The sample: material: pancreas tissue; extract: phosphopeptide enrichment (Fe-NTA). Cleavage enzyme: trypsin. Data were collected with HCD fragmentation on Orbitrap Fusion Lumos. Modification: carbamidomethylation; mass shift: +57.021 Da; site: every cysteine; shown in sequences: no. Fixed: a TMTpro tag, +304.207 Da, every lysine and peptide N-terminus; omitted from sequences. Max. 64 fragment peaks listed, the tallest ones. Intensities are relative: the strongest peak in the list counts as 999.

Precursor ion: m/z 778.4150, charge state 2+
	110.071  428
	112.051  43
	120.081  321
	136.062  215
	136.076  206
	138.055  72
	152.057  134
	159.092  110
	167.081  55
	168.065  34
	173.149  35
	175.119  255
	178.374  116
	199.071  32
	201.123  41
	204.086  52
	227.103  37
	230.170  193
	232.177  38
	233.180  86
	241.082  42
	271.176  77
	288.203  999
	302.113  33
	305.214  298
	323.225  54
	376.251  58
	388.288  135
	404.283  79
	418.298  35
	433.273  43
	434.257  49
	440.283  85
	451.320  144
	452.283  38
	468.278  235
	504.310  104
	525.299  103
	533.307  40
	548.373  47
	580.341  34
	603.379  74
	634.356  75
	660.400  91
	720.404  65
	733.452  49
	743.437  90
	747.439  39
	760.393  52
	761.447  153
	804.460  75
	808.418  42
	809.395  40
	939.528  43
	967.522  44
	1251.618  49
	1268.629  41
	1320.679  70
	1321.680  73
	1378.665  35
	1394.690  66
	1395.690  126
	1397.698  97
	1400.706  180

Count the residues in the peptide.
10 residues long.

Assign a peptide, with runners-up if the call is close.
- PMTLGYWDIR - 99%

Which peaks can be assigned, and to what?
Y immonium: 136.076
W immonium: 159.092
y1: 175.119
y2-NH3: 271.176
y2: 288.203
whole tag: 305.214
b2: 533.307
b3: 634.356
b4: 747.439
b5: 804.460
y6: 809.395
a6: 939.528
b6: 967.522
b8: 1268.629

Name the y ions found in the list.
y1, y2 and y6.

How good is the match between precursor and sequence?
That is an error of -2.2 ppm, since the calculated m/z is 778.4167.

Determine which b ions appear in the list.
b2, b3, b4, b5, b6 and b8.

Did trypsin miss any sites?
No site was missed.